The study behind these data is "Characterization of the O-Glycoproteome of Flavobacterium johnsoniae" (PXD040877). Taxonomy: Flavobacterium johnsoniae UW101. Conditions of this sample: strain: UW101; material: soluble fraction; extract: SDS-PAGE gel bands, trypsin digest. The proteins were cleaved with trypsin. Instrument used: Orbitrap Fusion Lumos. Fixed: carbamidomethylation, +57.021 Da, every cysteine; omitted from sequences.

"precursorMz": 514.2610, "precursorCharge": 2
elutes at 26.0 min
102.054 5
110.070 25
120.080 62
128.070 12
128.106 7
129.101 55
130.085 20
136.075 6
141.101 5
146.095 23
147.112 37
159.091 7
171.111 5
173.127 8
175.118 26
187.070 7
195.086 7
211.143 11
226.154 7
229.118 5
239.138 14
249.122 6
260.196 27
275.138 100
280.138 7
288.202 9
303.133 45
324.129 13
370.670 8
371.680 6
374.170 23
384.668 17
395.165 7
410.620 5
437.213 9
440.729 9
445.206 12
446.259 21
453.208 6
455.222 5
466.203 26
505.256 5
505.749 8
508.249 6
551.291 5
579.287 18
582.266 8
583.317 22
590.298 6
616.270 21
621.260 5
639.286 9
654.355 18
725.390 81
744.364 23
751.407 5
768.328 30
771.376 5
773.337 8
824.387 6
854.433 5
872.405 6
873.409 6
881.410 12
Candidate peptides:
- (+26.02)-FEAAHGEIK [probable]
Monoisotopic mass: 1026.5134 Da; Precursor mass error: -5.8 ppm; Matched intensity: 70%; Cleavages seen: 8 of 8; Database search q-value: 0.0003; Observed mass: 1026.507 Da; Order taken from the database: none
Peak annotations:
102.054  immonium E
110.070  immonium H
120.080  immonium F
129.101  y1-H2O
130.085  y1-NH3
146.095  a1
147.112  y1
187.070  internal GE
195.086  internal HG
260.196  y2
275.138  a2
280.138  internal AAH
303.133  b2
324.129  internal HGE
374.170  b3
384.668  b7(2+)
395.165  internal AHGE
437.213  internal HGEI
445.206  b4
446.259  y4
505.256  parent-H2O(2+)
505.749  parent-NH3(2+)
582.266  b5
583.317  y5
639.286  b6
654.355  y6
725.390  y7
768.328  b7
854.433  y8
881.410  b8